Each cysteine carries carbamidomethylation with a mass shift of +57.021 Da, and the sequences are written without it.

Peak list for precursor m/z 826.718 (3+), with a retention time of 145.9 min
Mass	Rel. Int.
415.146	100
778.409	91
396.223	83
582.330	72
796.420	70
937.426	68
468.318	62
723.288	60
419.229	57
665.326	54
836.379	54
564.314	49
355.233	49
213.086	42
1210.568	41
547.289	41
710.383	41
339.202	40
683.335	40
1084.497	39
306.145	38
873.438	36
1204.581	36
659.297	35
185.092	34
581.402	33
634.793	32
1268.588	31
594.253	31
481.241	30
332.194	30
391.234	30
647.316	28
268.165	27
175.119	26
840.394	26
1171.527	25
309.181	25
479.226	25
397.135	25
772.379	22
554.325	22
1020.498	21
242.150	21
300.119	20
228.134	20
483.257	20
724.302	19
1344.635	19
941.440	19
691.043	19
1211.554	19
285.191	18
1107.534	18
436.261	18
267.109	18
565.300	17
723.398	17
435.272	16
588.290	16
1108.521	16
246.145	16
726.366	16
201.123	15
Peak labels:
332.194,y_3
479.226,y_4
594.253,y_5
723.288,y_6
836.379,y_7
937.426,y_8
1084.497,y_9
1171.527,y_10
1268.588,y_11
634.793,y_11²⁺
481.241,b_4
683.335,b_6
796.420,b_7
1210.568,b_11
659.297,y_6-CH4SO
772.379,y_7-CH4SO
1020.498,y_9-CH4SO
1107.534,y_10-CH4SO
1204.581,y_11-CH4SO
665.326,b_6-H2O
778.409,b_7-H2O
300.119,int(PDS)
415.146,int(PDSD)
Match: LTHETTLPDSDPSFTLEDM(ox)GQK
Reliability: confident, 99%
Modified residues: oxidation on M19
Molecular formula: C105H164N26O41S
Calculated mass: 2477.1268 Da
Matched intensity: 44%
Neutral mass: 2477.132 Da
Order taken from the database: L1-E4, P8-D11, G20-K22

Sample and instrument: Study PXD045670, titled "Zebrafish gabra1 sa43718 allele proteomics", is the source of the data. Source species: Danio rerio. Recorded for this sample: material: whole brain homogenate. Enzyme used for proteolysis: trypsin. Instrument for these spectra: Q Exactive.